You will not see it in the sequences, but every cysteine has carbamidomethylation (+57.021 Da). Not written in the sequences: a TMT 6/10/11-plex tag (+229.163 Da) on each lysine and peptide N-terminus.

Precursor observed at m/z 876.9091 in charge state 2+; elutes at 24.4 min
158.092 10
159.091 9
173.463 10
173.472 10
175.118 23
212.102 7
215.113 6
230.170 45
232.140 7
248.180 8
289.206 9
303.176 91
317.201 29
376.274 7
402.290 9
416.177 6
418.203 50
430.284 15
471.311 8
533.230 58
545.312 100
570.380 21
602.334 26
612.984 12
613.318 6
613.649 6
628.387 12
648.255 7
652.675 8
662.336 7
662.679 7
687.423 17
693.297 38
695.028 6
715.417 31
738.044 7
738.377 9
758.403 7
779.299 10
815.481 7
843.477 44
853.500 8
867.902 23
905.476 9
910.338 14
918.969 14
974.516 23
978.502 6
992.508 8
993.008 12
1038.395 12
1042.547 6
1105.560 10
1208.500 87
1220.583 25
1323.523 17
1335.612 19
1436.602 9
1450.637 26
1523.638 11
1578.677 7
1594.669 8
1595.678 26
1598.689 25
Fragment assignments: 175.12 = y1, 232.14 = y2, 303.18 = y3, 418.20 = y4, 533.23 = y5, 648.26 = y6, 779.30 = y7, 910.34 = y8, 1038.40 = y9, 1208.50 = y11, 1323.52 = y12, 1436.60 = y13, 317.20 = b1, 430.28 = b2, 545.31 = b3, 602.33 = b4, 715.42 = b5, 843.48 = b6, 974.52 = b7, 1105.56 = b8, 1220.58 = b9, 1335.61 = b10, 1450.64 = b11, 158.09 = y1-17, 215.11 = y2-17, 289.21 = a1, 402.29 = a2, 687.42 = a5, 815.48 = a6, 867.90 = prec-18^2, 230.17 = tag ion
Peptide: SLDGLQMMDDDAGR
Probability: 0.99
Modified residues: only the fixed ones; Chemical formula: C67[13C]4H118N19[15N]O27S2; Intensity explained: 71%; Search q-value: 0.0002; Observed mass: 1751.804 Da; Residues the ladder does not order: none

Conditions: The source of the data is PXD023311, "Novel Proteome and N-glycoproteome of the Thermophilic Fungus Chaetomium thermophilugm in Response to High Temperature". Sample species: Thermochaetoides thermophila. Experimental condition: strain: CGMCC 3.17990; material: mycelium; medium: CCM medium; time: 3 days growth; temperature: 30, 50 and 55 °C mixed in one TMT set; fraction: 3. Enzymatic digestion was performed using trypsin. Mass spectrometer Q Exactive Plus, fragmentation HCD.